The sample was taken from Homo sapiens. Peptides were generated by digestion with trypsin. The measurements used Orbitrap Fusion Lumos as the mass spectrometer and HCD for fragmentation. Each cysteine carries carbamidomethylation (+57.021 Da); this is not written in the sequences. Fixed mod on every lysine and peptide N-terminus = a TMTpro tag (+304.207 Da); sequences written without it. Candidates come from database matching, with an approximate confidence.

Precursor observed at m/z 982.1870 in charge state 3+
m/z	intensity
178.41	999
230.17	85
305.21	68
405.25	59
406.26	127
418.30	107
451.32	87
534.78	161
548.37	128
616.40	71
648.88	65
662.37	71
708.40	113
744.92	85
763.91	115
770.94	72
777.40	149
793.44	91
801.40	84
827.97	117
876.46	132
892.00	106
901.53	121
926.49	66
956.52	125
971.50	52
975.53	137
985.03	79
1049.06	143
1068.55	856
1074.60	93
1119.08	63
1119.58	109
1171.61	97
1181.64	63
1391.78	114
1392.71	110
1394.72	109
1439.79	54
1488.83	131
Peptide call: IEDDVVVTQDSPLILSADCPK + a sodium ion in place of a proton (+21.982 Da) (site open)
Est. probability: 0.90
Protein's organism: Homo sapiens
Matched peaks:
305.21  whole tag
418.30  b1
451.32  y1
548.37  y2
662.37  b3
708.40  y3
763.91  y11(2+)
777.40  b4
876.46  b5
975.53  b6
1074.60  b7
1439.79  y10